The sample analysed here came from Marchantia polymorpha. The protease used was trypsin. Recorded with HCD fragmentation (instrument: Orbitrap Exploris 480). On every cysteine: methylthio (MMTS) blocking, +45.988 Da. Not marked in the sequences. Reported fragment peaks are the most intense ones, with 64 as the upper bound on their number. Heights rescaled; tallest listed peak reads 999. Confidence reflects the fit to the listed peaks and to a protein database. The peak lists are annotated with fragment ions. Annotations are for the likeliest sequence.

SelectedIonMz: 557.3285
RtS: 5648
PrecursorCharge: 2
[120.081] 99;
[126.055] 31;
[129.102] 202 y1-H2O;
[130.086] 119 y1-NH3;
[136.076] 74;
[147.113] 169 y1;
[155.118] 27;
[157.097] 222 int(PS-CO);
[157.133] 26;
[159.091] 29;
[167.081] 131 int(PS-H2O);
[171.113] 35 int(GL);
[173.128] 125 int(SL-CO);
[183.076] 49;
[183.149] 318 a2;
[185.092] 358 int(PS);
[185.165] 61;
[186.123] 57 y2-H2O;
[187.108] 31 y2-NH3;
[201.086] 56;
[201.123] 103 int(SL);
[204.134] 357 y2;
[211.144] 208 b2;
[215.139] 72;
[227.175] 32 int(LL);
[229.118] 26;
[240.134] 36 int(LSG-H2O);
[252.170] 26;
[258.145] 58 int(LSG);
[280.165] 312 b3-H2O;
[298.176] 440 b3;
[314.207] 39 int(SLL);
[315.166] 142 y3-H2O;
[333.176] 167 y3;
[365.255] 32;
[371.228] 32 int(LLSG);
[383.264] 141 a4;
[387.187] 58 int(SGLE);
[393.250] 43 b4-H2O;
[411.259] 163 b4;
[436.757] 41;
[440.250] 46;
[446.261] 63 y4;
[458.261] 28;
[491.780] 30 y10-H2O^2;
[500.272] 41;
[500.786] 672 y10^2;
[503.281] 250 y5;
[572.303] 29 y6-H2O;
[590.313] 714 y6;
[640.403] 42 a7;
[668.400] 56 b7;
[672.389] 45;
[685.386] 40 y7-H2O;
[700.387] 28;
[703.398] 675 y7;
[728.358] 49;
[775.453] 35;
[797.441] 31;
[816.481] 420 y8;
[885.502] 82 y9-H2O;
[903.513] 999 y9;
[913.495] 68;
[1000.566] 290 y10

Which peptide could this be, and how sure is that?
LPSLLSGLEGK
Confidence: confident, 99%
Lower-ranked matches: none

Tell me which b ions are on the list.
b2, b3, b4 and b7.

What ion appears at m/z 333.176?
The peak at m/z 333.176 is the ion y3, which here means the last 3 residues (EGK), charge 1+.

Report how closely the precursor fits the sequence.
Expected m/z 557.3293; deviation -1.5 ppm.